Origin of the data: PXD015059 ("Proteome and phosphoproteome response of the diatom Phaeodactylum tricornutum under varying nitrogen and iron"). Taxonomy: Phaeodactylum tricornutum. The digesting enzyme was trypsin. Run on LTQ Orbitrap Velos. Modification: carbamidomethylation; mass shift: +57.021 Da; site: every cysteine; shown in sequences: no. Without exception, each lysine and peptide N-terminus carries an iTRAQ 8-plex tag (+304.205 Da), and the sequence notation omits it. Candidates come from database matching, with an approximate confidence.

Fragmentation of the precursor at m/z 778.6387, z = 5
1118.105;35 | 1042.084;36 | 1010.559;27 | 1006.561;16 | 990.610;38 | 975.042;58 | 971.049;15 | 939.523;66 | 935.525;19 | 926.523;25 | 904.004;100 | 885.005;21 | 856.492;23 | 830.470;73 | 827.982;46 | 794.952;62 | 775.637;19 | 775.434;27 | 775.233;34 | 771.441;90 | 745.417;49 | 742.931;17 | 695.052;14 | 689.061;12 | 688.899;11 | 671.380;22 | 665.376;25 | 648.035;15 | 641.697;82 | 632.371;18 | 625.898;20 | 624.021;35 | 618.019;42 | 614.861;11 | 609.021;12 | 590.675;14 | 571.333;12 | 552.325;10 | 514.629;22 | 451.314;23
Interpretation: KASLLESM[+15.9949]GLGGTAAAFAVNFTHPIETVK
Probability: 99%
Formula: C154[13C]21H286N43[15N]3O50S
Theoretical neutral mass: 3888.1587 Da
Share of listed intensity explained: 73%
Cleavages seen: 16 of 28
Organism: Phaeodactylum tricornutum
Explained peaks:
ion	m/z
y1	451.314
y6	990.610
y8^2+	614.861
y10^2+	745.417
y11^2+	794.952
y12^2+	830.470
y13^2+	904.004
y14^2+	939.523
y15^2+	975.042
y16^2+	1010.559
y19^2+	1118.105
b6^2+	625.898
b8^2+	742.931
b9^2+	771.441
b10^2+	827.982
b11^2+	856.492
b12^2+	885.005
b13^2+	935.525
b14^2+	971.049
b15^2+	1006.561
b16^2+	1042.084
b13-H2O^2+	926.523
parent-NH3^5+	775.233
parent-NH3^5+ isotope	775.434
parent-NH3^5+ 2nd isotope	775.637